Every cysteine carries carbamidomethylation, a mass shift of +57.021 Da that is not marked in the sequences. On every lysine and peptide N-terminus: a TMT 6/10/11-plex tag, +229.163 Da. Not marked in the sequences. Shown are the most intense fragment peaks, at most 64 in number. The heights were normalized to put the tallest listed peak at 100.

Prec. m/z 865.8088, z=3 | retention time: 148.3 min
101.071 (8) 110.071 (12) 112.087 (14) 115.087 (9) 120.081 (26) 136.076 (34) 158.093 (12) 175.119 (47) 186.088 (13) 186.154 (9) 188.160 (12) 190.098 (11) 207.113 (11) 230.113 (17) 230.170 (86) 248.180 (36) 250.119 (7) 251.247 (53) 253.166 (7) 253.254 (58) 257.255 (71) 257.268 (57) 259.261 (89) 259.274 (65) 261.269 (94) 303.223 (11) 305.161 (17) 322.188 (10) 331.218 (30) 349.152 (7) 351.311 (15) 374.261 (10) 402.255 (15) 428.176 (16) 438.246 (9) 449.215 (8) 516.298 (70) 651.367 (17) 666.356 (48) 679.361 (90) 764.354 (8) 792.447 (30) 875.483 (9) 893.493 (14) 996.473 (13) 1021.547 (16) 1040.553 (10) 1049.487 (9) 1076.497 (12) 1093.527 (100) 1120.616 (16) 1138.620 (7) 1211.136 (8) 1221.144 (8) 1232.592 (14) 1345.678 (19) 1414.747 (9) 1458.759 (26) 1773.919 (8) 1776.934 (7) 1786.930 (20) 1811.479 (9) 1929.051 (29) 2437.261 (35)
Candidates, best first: {"TANYITQVLLRPGASDVTGSFR": "99%"}
PTMs: only the fixed ones | Theoretical neutral mass: 2594.4019 Da | Matched intensity: 55% | Bonds covered: 13 of 21 | Source protein: Dolichol-phosphate mannosyltransferase subunit 1 (MGAL_10B036220, A0A8B6EMA4) | Location: 148-169 | Organism: Mytilus galloprovincialis
Assigned peaks: 175.119 is y1+; 322.188 is y2+; 666.356 is y6+; 996.473 is y10+; 1093.527 is y11+; 1040.553 is y19++; 331.218 is b1+; 402.255 is b2+; 516.298 is b3+; 679.361 is b4+; 792.447 is b5+; 893.493 is b6+; 1021.547 is b7+; 1120.616 is b8+; 158.093 is y1-NH3+; 305.161 is y2-NH3+; 449.215 is y4-NH3+; 764.354 is y7-NH3+; 1076.497 is y11-NH3+; 1232.592 is y12-NH3+; 1345.678 is y13-NH3+; 1458.759 is y14-NH3+; 1786.930 is y17-NH3+; 875.483 is b6-H2O+; 303.223 is a1+; 374.261 is a2+; 651.367 is a4+; 186.088 is int AN; 230.113 is int TQ; 349.152 is int ANY; 428.176 is int PGASD; 101.071 is Q immonium; 112.087 is R-NH3 immonium; 120.081 is F immonium; 136.076 is Y immonium; 230.170 is intact tag

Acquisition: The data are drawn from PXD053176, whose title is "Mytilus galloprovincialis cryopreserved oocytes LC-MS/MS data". Material from Mytilus galloprovincialis was analysed. The sample: material: oocytes; multiplexed conditions: seawater control, DMSO 1.5 M, ethylene glycol 1.5 M, each cryoprotectant with flash freezing or monitored slow freezing; fraction: 8. The peptides come from proteins digested with trypsin. MS used: LTQ Orbitrap Elite.